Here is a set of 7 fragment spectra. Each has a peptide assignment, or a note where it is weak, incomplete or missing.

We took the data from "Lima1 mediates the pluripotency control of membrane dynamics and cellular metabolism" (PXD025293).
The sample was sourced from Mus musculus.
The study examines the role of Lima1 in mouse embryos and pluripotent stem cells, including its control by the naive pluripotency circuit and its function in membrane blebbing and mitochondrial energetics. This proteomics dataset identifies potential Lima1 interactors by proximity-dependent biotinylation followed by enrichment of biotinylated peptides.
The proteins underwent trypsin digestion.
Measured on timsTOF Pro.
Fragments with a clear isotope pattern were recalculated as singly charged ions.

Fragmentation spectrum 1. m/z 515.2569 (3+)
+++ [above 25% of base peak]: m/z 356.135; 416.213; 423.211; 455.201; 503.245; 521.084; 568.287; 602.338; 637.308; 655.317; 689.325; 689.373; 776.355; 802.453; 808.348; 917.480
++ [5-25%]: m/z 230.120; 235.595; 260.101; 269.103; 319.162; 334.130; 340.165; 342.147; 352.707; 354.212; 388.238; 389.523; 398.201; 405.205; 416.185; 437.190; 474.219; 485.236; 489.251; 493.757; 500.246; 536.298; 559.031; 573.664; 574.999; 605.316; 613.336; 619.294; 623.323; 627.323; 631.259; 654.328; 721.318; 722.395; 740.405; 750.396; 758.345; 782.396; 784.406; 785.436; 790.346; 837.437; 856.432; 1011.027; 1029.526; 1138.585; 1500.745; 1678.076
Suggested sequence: HW(+31.99)VLSISWSPDGK
Estimated confidence: strong, 90%
Also possible: none
Modified residues: dioxidation on W2; Protein: Notchless protein homolog 1 (Nle1, Q8VEJ4); Position in protein: 157-169; Precursor neutral mass: 1542.749 Da; Order taken from the database: H1-W2, D11-K13
Peak labels:
319.162  y3 +DGK
416.213  y4 +P
503.245  y5 +S
689.325  y6 +W
776.355  y7 +S
356.135  b2 +HW(+31.99)
455.201  b3 +V
568.287  b4 +L
655.317  b5 +S
398.201  y4-H2O
485.236  y5-H2O
758.345  y7-H2O
437.190  b3-H2O
637.308  b5-H2O
750.396  b6-H2O
627.323  a5

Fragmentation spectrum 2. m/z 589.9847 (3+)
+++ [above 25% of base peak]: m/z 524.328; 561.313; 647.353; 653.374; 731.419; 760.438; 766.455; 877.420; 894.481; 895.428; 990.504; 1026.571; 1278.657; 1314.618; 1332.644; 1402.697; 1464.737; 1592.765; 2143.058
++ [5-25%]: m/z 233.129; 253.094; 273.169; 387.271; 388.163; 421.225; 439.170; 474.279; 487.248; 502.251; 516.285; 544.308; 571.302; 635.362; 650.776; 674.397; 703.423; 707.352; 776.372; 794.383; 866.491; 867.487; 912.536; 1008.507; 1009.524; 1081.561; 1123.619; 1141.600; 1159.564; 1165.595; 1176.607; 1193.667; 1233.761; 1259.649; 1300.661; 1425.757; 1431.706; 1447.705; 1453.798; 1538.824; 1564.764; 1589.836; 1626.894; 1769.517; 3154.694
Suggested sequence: (-18.01)-EVYPHVSTIINIC(+57.02)LK
Estimated confidence: very weak, 35%
Also possible: something unlisted [moderate, 65%]
Precursor neutral mass: 1766.932 Da
Peak labels:
647.353  y5
760.438  y6 +I
707.352  b6
794.383  b7 +S
895.428  b8 +T
1008.507  b9 +I
516.285  y4-NH3
776.372  b7-H2O
877.420  b8-H2O
990.504  b9-H2O
388.163  int(NIC(+57.02))

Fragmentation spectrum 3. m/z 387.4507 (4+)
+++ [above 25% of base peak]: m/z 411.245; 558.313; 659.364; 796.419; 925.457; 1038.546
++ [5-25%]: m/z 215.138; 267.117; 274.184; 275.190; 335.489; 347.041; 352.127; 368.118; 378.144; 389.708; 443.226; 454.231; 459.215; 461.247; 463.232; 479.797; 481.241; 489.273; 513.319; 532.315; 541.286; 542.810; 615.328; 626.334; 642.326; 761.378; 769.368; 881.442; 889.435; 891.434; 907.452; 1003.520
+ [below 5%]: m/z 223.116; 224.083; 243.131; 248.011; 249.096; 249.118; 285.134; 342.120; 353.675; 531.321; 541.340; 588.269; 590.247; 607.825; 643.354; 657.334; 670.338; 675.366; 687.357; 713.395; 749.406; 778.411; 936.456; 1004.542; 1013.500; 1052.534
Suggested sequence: MYTILEHTFHVR
Estimated confidence: very strong, 99%
Also possible: none
Modified residues: none; Protein: Glycine--tRNA ligase (Gars1, Q9CZD3); Position in protein: 575-586; Precursor neutral mass: 1545.774 Da; Order taken from the database: M1-I4, V11-R12
Peak labels:
274.184  y2 +VR
411.245  y3 +H
558.313  y4 +F
659.364  y5 +T
796.419  y6 +H
925.457  y7 +E
463.232  y7++
1038.546  y8 +L
541.286  y4-NH3
642.326  y5-NH3
778.411  y6-H2O
389.708  y6-H2O++
907.452  y7-H2O
454.231  y7-H2O++
378.144  b3-H2O
267.117  a2
215.138  int(TI)
243.131  int(LE)
285.134  int(FH)
481.241  int(LEHT)

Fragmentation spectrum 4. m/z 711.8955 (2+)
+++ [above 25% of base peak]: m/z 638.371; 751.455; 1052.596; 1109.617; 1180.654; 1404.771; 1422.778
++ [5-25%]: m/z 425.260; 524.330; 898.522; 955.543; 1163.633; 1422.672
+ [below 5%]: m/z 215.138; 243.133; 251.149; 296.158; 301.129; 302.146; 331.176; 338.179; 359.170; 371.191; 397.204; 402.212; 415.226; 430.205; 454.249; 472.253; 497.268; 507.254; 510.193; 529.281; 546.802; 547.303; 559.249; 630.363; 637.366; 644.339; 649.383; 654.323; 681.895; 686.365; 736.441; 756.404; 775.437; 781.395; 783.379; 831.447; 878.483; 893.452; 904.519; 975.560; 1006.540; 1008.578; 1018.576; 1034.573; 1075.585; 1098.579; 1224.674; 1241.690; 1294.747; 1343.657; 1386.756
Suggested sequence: EIAGPGFINVHLR
Estimated confidence: very strong, 99%
Also possible: none
Modified residues: none; Protein: Arginine--tRNA ligase, cytoplasmic (Rars1, Q9D0I9); Position in protein: 155-167; Precursor neutral mass: 1421.776 Da; Order taken from the database: E1-I2, H11-R13
Peak labels:
425.260  y3 +HLR
524.330  y4 +V
638.371  y5 +N
751.455  y6 +I
898.522  y7 +F
955.543  y8 +G
1052.596  y9 +P
1109.617  y10 +G
1180.654  y11 +A
243.133  b2 +EI
371.191  b4 +AG
546.802  y10-NH3++
1163.633  y11-NH3
296.158  b3-H2O
507.254  b6-H2O
654.323  b7-H2O
215.138  a2
1422.778  prec
251.149  int(HL)
359.170  int(GPGF)
547.303  y10-NH3++ isotope

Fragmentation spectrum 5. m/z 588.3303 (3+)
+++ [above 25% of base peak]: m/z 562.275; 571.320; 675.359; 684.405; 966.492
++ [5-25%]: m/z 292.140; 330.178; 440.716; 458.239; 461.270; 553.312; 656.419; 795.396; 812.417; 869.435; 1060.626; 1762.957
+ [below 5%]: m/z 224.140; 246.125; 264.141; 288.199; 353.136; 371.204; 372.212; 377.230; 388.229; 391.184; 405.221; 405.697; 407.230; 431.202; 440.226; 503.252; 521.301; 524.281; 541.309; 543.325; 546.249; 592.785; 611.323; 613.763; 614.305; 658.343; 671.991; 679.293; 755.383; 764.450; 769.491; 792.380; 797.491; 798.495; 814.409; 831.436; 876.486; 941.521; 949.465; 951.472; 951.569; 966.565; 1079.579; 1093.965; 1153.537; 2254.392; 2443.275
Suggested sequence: QIFS(-18.01)LIIPGHINC(+57.02)IR
Estimated confidence: moderate, 80%
Also possible: something unlisted [very weak, 20%]
Precursor neutral mass: 1761.969 Da
Peak labels:
288.199  y2 +IR
562.275  y4 +NC(+57.02)
675.359  y5 +I
812.417  y6 +H
869.435  y7 +G
966.492  y8 +P
1079.579  y9 +I
458.239  b4
571.320  b5 +L
684.405  b6 +I
797.491  b7 +I
951.569  b9 +PG
431.202  y3-NH3
795.396  y6-NH3
949.465  y8-NH3
224.140  b2-H2O
371.204  b3-H2O
440.226  b4-H2O
553.312  b5-H2O
543.325  a5
769.491  a7
292.140  int(PGH)
330.178  int(IFS(-18.01))
405.221  int(IPGH)
679.293  int(PGHINC(+57.02))

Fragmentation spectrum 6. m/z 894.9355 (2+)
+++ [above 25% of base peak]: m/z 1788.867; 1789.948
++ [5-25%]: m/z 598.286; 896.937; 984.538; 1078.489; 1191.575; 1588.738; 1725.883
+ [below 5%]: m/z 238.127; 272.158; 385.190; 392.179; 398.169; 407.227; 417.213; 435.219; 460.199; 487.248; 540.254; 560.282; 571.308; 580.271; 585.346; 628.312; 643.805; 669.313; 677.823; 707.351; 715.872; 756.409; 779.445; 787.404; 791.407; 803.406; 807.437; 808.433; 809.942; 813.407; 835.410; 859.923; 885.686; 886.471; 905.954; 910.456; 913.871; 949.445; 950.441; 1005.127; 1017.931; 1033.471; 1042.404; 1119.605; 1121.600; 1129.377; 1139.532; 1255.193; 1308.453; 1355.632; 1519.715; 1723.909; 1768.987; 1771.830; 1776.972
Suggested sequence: SLAYYIENQFHEFK
Estimated confidence: strong, 90%
Also possible: none
Modified residues: none; Protein: Transferrin receptor protein 1 (Tfrc, Q62351); Position in protein: 166-179; Precursor neutral mass: 1787.856 Da; Order taken from the database: S1-L2, H11-K14
Peak labels:
560.282  y4
707.351  y5 +F
835.410  y6 +Q
949.445  y7 +N
1078.489  y8 +E
1191.575  y9 +I
677.823  y10++ +Y
1588.738  y12 +AY
272.158  b3 +SLA
435.219  b4 +Y
598.286  b5 +Y
669.313  y10-NH3++
417.213  b4-H2O
580.271  b5-H2O
407.227  a4
950.441  y7 isotope

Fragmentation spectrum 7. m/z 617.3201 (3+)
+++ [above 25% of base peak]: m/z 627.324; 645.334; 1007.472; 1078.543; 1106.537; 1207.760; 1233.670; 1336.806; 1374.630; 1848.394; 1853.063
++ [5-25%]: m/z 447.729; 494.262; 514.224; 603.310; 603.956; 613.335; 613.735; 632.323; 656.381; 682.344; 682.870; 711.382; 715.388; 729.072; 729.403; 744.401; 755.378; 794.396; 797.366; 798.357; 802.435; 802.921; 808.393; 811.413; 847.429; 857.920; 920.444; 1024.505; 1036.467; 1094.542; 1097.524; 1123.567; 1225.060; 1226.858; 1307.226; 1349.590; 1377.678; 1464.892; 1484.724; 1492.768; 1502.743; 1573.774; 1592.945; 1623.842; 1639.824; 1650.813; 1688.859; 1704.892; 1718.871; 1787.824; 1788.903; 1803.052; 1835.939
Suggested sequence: N(-17.03)IFHLFHDVVPTYHK
Estimated confidence: very weak, 30%
Also possible: something unlisted [moderate, 70%]
Precursor neutral mass: 1848.938 Da
Peak labels:
645.334  y5
744.401  y6 +V
1492.768  y12
1639.824  y13 +F
755.378  b6
1007.472  b8 +HD
1106.537  b9 +V
603.310  b10++ +V
627.324  y5-H2O
811.413  y13-H2O++
1078.543  a9